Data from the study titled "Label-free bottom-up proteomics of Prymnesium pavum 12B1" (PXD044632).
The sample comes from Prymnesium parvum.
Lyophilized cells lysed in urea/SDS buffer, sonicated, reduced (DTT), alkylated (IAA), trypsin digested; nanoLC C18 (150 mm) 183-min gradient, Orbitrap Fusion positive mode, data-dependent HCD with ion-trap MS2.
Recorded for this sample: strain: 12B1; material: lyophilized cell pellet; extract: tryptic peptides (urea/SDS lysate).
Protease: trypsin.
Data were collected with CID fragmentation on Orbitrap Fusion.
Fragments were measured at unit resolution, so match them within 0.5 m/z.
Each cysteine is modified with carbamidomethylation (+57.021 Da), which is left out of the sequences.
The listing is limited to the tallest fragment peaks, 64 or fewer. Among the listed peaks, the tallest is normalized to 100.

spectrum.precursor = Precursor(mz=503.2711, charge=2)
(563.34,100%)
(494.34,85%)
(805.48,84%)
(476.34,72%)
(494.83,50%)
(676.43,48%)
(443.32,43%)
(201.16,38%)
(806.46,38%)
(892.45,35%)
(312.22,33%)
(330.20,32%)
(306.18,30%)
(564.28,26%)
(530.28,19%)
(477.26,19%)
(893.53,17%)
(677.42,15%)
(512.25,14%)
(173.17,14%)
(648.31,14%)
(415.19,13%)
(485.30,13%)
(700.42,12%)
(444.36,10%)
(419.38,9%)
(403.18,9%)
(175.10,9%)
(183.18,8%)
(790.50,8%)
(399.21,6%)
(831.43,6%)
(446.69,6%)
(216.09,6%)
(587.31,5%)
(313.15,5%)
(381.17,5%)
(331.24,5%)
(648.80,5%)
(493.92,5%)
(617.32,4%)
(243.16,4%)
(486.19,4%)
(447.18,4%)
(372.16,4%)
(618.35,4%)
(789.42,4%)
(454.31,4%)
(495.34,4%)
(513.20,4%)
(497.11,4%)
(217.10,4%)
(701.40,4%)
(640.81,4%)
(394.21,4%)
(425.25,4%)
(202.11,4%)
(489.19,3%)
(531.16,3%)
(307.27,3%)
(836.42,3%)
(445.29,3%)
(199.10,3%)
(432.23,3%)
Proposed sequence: ISELSGIMR (prob. 99%)
Modifications: none
Intensity explained: 80%
Bonds covered: 8 of 8
Protein: cGMP-dependent protein kinase (AB1Y20_020340, A0AB34JUU7)
Peak labels:
(563.34,100%) y_5
(494.34,85%) parent-H2O(2+)
(805.48,84%) y_7
(476.34,72%) y_4
(494.83,50%) none
(676.43,48%) y_6
(443.32,43%) b_4
(201.16,38%) b_2
(806.46,38%) y_7 13C
(892.45,35%) y_8
(312.22,33%) b_3-H2O
(330.20,32%) b_3
(306.18,30%) y_2
(564.28,26%) y_5 13C
(530.28,19%) b_5
(477.26,19%) y_4 13C
(893.53,17%) y_8 13C
(677.42,15%) y_6 13C
(512.25,14%) b_5-H2O
(173.17,14%) a_2
(648.31,14%) none
(415.19,13%) none
(485.30,13%) none
(700.42,12%) b_7
(444.36,10%) b_4 13C
(419.38,9%) y_3
(403.18,9%) y_7(2+)
(175.10,9%) y_1
(183.18,8%) b_2-H2O
(790.50,8%) none
(399.21,6%) none
(831.43,6%) b_8
(446.69,6%) none
(216.09,6%) none
(587.31,5%) b_6
(313.15,5%) none
(381.17,5%) none
(331.24,5%) none
(648.80,5%) none
(493.92,5%) none
(617.32,4%) none
(243.16,4%) none
(486.19,4%) none
(447.18,4%) none
(372.16,4%) none
(618.35,4%) none
(789.42,4%) none
(454.31,4%) none
(495.34,4%) none
(513.20,4%) b_5-H2O 13C
(497.11,4%) none
(217.10,4%) none
(701.40,4%) b_7 13C
(640.81,4%) none
(394.21,4%) none
(425.25,4%) b_4-H2O
(202.11,4%) none
(489.19,3%) none
(531.16,3%) b_5 13C
(307.27,3%) none
(836.42,3%) none
(445.29,3%) none
(199.10,3%) none
(432.23,3%) none